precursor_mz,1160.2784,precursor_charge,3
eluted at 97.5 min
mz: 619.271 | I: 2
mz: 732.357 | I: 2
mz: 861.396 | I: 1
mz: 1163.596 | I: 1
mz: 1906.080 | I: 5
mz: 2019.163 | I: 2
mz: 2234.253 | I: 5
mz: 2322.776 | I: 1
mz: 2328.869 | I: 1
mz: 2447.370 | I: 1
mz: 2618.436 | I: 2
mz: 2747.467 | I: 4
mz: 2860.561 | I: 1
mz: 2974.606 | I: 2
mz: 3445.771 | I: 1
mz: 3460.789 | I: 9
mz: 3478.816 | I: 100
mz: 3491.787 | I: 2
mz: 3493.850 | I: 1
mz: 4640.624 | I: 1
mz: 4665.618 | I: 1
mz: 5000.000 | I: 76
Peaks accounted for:
619.271,b5
732.357,b6
861.396,b7
1906.080,y18
2019.163,y19
2234.253,y21
2447.370,y23
2618.436,y25
2747.467,y26
2860.561,y27
2974.606,y28
3478.816,precursor
Matches:
- LDEFNIEGNNVSQLPDGLLSSLVHLNTISLAR	strong
Elemental formula: C152H248N42O51; Theoretical neutral mass: 3477.8104 Da; Explained intensity: 57%; Bonds covered: 8 of 31; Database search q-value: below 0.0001; Order taken from the database: L1-F4, G8-N9, N10-V11, S12-Q13, P15-R32

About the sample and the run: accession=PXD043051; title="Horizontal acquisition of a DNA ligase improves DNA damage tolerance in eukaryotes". Taxonomy: Adineta vaga. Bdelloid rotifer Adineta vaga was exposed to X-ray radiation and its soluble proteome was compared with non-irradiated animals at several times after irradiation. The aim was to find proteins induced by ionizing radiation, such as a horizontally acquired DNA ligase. Experimental condition: material: whole animal soluble protein extract. Proteins were proteolysed with trypsin. The data come from timsTOF Pro.